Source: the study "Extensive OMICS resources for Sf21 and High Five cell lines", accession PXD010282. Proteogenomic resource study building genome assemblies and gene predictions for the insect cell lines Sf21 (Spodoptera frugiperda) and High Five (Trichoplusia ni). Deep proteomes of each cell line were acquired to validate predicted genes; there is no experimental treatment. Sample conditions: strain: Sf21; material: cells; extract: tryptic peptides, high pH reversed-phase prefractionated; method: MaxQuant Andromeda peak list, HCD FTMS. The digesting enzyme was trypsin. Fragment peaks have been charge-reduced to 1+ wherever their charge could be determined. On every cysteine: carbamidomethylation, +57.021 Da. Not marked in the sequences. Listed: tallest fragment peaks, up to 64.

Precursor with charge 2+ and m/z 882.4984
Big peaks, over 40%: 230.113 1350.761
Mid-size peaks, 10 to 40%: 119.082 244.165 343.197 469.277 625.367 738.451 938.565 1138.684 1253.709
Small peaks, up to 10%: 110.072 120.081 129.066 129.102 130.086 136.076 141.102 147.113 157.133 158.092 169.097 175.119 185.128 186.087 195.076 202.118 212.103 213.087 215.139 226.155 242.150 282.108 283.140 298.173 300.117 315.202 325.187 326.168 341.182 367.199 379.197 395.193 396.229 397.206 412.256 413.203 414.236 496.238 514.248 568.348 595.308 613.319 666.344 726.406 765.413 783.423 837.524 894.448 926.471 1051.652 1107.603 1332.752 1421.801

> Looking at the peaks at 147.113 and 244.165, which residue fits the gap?
The interval measures 97.052 and matches proline (P), residue mass 97.053.

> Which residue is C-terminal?
Lysine (K).

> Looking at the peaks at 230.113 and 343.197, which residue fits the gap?
Gap: 113.084 | Match: leucine or isoleucine (L/I) | Residue mass: 113.084

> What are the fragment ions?
147.113 [y1] | 244.165 [y2] | 315.202 [y3] | 412.256 [y4] | 469.277 [y5] | 568.348 [y6] | 625.367 [y7] | 738.451 [y8] | 837.524 [y9] | 938.565 [y10] | 1051.652 [y11] | 1138.684 [y12] | 1253.709 [y13] | 1350.761 [y14] | 1421.801 [y15] | 230.113 [b2] | 343.197 [b3] | 414.236 [b4] | 129.102 [y1-H2O] | 130.086 [y1-NH3] | 226.155 [y2-H2O] | 298.173 [y3-NH3] | 1332.752 [y14-H2O] | 212.103 [b2-H2O] | 213.087 [b2-NH3] | 325.187 [b3-H2O] | 326.168 [b3-NH3] | 396.229 [b4-H2O] | 397.206 [b4-NH3] | 202.118 [a2] | 141.102 [int. AP-CO] | 157.133 [int. IA-CO] | 169.097 [int. AP] | 185.128 [int. IA] | 215.139 [int. IT] | 242.150 [int. QI] | 282.108 [int. PN[+0.9840]S-H2O] | 300.117 [int. PN[+0.9840]S] | 413.203 [int. PN[+0.9840]SI] | 514.248 [int. PN[+0.9840]SIT] | 613.319 [int. PN[+0.9840]SITV]

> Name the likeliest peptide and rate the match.
TQIAPN[+0.9840]SITVLGVGPAPK
Est. probability: 99%

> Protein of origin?
peptidyl-tRNA hydrolase (LOC118274919, A0A9R0DCZ9, Spodoptera frugiperda), residues 131 to 148 (shared; other genes: 1).